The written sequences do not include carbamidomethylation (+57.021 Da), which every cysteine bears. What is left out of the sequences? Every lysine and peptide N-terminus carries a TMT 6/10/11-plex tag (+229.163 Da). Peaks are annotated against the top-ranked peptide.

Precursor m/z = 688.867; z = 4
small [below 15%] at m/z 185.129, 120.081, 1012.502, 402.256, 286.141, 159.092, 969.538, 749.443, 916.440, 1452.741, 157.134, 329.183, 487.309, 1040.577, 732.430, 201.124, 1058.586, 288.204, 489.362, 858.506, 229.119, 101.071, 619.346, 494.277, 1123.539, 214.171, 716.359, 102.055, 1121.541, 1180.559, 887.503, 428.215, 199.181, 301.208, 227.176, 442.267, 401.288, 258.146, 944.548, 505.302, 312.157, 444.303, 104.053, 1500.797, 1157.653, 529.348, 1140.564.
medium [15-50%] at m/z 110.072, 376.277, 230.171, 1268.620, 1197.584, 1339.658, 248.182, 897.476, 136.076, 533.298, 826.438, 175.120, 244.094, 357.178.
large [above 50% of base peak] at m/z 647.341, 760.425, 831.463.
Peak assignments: 101.07 Q immonium, 104.05 M immonium, 110.07 H immonium, 157.13 internal-LA-CO, 175.12 y1, 185.13 internal-LA, 199.18 internal-IL-CO, 201.12 internal-DI-CO, 227.18 internal-IL, 229.12 internal-DI, 230.17 whole tag, 244.09 internal-QD, 286.14 internal-GDI, 288.20 y2, 301.21 b1, 357.18 internal-LAGD, 401.29 y3, 402.26 b2, 505.30 a3, 529.35 y4, 533.30 b3, 619.35 a4, 647.34 b4, 732.43 a5, 760.43 b5, 826.44 y6, 831.46 b6, 897.48 y7, 944.55 b7, 1012.50 y8, 1123.54 y9-NH3, 1140.56 y9, 1180.56 y10-NH3, 1197.58 y10, 1268.62 y11, 1339.66 y12, 1452.74 y13
Leading candidate: ATMNLALAGDILAAGQDAHCQLLR - 99%
Modified residues: only the fixed ones | Formula: C114[13C]4H199N34[15N]O36S2 | Bond coverage: 19 of 23 | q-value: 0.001 | Precursor neutral mass: 2751.439 Da | Order not shown by the fragments: A8-I11, H19-C20

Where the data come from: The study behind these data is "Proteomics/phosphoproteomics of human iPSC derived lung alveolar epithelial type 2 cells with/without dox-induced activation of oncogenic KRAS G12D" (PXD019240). organism=Homo sapiens. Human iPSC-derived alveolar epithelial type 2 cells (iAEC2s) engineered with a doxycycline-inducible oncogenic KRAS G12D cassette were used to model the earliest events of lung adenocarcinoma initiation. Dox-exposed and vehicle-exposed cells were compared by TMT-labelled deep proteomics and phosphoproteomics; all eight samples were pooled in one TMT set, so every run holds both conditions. Sample details: strain: iPSC line with NKX2-1 GFP and SFTPC tdTomato reporters; material: iPSC-derived alveolar epithelial type 2 cells; genotype: doxycycline-inducible KRAS G12D in AAVS1; extract: whole proteome; tmt mix: doxycycline vs vehicle. Protein digestion was performed with trypsin. Measured on Q Exactive HF-X. The software merged each recognised isotope cluster into one peak at charge 1.